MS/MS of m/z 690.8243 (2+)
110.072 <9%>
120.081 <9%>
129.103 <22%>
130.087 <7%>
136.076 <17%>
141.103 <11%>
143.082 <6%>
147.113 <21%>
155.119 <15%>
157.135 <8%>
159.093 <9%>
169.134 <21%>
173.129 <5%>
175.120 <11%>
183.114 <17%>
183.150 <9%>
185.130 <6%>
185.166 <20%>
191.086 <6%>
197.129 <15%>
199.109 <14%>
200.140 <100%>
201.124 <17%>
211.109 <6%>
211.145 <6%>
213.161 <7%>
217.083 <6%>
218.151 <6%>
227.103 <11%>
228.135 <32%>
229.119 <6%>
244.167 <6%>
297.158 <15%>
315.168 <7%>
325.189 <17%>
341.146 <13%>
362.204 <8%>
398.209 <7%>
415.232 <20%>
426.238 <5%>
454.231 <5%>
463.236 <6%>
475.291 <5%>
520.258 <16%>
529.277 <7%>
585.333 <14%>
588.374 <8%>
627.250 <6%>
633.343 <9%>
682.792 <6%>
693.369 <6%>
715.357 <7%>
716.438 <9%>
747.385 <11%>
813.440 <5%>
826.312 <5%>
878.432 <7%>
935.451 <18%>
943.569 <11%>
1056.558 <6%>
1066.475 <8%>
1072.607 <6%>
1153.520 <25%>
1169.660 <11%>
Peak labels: y1 +K (147.113); y2 +A (218.151); y4 +NM (463.236); y5 +G (520.258); y6 +L (633.343); y7 +N (747.385); y8 +M (878.432); y9 +G (935.451); y11 +SM (1153.520); b2 +NL (228.135); b3 +S (315.168); y1-H2O (129.103); y1-NH3 (130.087); y2-NH3 (201.124); b2-NH3 (211.109); b3-H2O (297.158); a2 (200.140)
Candidate peptides:
* NLSMGMNLGNMAK	0.50
* NISMGMNLGNMAK	0.50

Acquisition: Cleaved with trypsin. The method of fragmentation was HCD.